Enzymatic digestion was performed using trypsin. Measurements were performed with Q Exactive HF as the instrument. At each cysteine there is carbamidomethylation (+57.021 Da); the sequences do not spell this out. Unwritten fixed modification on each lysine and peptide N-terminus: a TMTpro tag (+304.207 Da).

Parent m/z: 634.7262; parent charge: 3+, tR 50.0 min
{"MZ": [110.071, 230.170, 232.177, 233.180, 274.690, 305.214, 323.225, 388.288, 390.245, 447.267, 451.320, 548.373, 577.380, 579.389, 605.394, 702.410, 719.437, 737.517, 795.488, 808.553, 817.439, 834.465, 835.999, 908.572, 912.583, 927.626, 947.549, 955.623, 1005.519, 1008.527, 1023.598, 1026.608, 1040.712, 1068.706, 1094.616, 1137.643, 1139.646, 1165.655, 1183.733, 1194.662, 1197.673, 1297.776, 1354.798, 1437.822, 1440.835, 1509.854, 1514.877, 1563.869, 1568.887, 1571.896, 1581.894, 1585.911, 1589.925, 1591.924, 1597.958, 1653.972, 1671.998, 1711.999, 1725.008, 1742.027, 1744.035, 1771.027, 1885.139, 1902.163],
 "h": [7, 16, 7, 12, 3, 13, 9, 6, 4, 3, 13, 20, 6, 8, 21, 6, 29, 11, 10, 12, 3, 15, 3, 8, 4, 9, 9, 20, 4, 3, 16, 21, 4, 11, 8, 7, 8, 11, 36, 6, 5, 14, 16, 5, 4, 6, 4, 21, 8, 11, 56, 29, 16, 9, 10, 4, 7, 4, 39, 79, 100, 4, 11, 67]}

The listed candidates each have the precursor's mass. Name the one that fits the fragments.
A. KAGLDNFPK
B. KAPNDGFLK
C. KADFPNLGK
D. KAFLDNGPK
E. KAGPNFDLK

KAFLDNGPK, labeled D.

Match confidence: near certain, 99%
Fragment annotation: 274.69 y2(2+) | 305.21 intact tag | 451.32 y1 | 548.37 y2 | 605.39 y3 | 702.41 y4-NH3 | 719.44 y4 | 737.52 b1 | 808.55 b2 | 817.44 y5-NH3 | 834.47 y5 | 927.63 a3 | 947.55 y6 | 955.62 b3 | 1040.71 a4 | 1068.71 b4 | 1094.62 y7 | 1165.66 y8 | 1183.73 b5 | 1297.78 b6 | 1354.80 b7 | 1902.16 precursor